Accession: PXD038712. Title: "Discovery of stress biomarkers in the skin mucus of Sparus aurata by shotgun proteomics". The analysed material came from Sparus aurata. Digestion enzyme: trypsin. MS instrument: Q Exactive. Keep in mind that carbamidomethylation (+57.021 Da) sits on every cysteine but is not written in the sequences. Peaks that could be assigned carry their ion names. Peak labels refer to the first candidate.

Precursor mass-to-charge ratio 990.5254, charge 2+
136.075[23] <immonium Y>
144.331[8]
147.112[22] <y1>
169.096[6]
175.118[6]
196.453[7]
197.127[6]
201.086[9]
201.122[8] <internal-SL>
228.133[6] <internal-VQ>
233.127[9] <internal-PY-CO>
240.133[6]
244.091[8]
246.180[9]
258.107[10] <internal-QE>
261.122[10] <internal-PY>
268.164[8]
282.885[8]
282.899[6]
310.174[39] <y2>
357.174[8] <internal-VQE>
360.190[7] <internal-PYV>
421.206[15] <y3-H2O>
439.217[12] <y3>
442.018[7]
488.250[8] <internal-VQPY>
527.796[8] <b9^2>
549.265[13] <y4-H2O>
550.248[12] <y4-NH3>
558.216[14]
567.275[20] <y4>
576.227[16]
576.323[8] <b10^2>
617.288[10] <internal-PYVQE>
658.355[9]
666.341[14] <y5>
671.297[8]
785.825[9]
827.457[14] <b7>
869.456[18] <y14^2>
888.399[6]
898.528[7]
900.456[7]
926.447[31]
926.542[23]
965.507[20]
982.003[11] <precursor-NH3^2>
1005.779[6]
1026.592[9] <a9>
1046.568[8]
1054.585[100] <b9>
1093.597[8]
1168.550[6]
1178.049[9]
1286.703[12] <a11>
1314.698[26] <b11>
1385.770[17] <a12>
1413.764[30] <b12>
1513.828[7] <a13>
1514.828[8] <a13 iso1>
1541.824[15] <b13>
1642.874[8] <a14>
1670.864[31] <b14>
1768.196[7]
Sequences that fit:
#1 LESLREVVQPYVQEYK | 0.99
PTMs: none; Chemical formula: C90H142N22O28; Precursor mass error: -0.1 ppm; Matched intensity: 66%; Cleavages seen: 9 of 15; Neutral mass: 1979.036 Da